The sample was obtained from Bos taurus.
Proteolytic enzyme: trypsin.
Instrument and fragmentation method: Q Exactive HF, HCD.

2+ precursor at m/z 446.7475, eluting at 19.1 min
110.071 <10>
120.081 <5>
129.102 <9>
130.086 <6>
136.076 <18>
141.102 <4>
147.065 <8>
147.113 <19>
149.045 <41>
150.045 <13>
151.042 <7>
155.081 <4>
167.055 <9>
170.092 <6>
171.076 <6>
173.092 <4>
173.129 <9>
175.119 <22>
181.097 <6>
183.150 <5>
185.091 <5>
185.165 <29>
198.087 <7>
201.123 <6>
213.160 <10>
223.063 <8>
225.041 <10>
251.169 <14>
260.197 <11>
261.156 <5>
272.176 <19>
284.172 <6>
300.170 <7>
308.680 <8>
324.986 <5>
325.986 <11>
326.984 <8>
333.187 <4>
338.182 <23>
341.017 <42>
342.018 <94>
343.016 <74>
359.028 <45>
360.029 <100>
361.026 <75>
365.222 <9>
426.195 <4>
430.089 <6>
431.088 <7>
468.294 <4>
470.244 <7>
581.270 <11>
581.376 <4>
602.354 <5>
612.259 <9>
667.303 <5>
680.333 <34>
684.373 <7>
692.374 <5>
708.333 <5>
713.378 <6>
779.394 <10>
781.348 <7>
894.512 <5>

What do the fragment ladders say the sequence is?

The precursor ion at m/z 446.7475 carries charge 2+, so its neutral mass is 891.480 Da.

y ions, from the C-terminus, starting at water plus a proton (19.018):
y1 175.119: +156.101 = R
y2 338.182: +163.063 = Y
y4 581.270: +243.088 = a gap, perhaps D + Q, or E + N, or G + W
y5 680.333: +99.063 = V
y6 779.394: +99.061 = V
The whole peptide (MH+) lies 113.09 above the last y ion, matching L/I

So far the sequence reads LVV[243.088]YR, with masses in place of the unread parts. I and L are not distinguished.

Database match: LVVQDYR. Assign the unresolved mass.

QD weighs 243.086, for the gap of 243.088.
Its calculated mass is 891.481 Da, and the precursor gives 891.480.

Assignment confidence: 0.98
Annotation: 175.119 y1 +R | 338.182 y2 +Y | 581.270 y4 +QD | 680.333 y5 +V | 779.394 y6 +V | 213.160 b2 +LV | 185.165 a2 | 136.076 immonium Y